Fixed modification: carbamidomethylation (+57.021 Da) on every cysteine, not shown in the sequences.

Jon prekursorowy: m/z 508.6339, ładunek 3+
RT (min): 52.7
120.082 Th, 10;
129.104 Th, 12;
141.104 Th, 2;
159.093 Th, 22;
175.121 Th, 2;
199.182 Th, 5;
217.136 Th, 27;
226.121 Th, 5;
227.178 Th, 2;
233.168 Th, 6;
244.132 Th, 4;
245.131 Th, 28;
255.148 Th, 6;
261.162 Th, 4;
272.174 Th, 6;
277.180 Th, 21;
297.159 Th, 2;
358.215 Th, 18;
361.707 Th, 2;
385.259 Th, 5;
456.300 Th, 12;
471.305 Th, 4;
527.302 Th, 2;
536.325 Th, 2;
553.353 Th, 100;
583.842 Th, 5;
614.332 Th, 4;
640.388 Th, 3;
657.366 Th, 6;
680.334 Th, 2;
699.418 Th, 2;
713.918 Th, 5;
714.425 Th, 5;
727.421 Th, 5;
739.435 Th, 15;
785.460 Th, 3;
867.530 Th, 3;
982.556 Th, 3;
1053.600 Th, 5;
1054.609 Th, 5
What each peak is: y1 +R (175.121), y2 +P (272.174), y3 +L (385.259), y4 +A (456.300), y5 +P (553.353), y5^2+ (277.180), y6 +W (739.435), y7 +K (867.530), y8 +D (982.556), y9 +A (1053.600), y9^2+ (527.302), y10^2+ +I (583.842), y11^2+ +L (640.388), y12^2+ +F (713.918), b2 +PF (245.131), b3 +L (358.215), b4 +I (471.305), b6 +AD (657.366), b7 +K (785.460), y2-NH3 (255.148), y5-NH3 (536.325), y6-NH3^2+ (361.707), a2 (217.136), internal LI-CO (199.182), internal LI (227.178), internal FL-CO (233.168), internal DK (244.132), internal FL (261.162), imm F (120.082), imm W (159.093), y12^2+ 13C (714.425), y9 13C (1054.609)
Ranked matches:
  PFLIADKWPALPR, 99%
PTMs: none
Monoisotopic mass: 1522.8660 Da
Error: +9.1 ppm
Share of listed intensity explained: 91%
Cleavages seen: 12 of 12
Protein's organism: Homo sapiens

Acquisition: Taxonomy: Homo sapiens. Precursor fragmentation: HCD.